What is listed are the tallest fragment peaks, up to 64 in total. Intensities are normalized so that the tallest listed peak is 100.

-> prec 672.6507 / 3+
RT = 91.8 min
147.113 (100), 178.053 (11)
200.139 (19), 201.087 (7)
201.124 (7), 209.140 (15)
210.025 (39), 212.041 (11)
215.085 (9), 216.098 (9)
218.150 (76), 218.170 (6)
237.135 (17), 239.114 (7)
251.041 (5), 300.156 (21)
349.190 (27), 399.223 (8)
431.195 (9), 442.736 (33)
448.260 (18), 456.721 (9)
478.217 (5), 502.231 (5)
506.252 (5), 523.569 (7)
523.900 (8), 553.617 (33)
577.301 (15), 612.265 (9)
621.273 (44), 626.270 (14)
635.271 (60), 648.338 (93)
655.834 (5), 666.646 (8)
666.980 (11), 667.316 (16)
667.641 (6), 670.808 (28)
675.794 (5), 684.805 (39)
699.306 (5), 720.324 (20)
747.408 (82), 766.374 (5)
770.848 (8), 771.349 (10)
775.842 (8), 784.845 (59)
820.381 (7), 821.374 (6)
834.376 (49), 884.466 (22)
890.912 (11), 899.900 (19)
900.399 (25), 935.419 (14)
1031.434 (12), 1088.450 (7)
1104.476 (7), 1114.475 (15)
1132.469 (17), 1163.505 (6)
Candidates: {"C[Pyro-carbamidomethyl]VDKREEMTHVAEVMAK": 0.65}
Peaks accounted for: 147.113 -> y1; 218.150 -> y2; 349.190 -> y3; 448.260 -> y4; 577.301 -> y5; 648.338 -> y6; 747.408 -> y7; 884.466 -> y8; 442.736 -> y8++; 553.617 -> y14+++; 771.349 -> b6; 1031.434 -> b8; 1132.469 -> b9; 635.271 -> b10++; 684.805 -> b11++; 720.324 -> b12++; 784.845 -> b13++; 834.376 -> b14++; 899.900 -> b15++; 935.419 -> b16++; 200.139 -> y2-H2O; 201.124 -> y2-NH3; 1114.475 -> b9-H2O; 626.270 -> b10-H2O++; 675.794 -> b11-H2O++; 775.842 -> b13-H2O++; 215.085 -> a2; 1104.476 -> a9; 666.646 -> p-H2O+++; 666.980 -> p-NH3+++; 201.087 -> AE internal; 209.140 -> HV-CO internal; 237.135 -> HV internal; 239.114 -> TH internal; 300.156 -> VAE internal; 399.223 -> VAEV internal; 431.195 -> AEVM internal; 667.316 -> p-NH3+++ isotope; 900.399 -> b15++ isotope

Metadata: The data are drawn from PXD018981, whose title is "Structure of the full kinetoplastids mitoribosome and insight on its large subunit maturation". Species listed for the study: Leishmania tarentolae and Trypanosoma cruzi cruzi. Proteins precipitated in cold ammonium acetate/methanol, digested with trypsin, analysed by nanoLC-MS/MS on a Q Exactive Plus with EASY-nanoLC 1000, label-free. Proteolysis was carried out with trypsin. The experiment used HCD for fragmentation.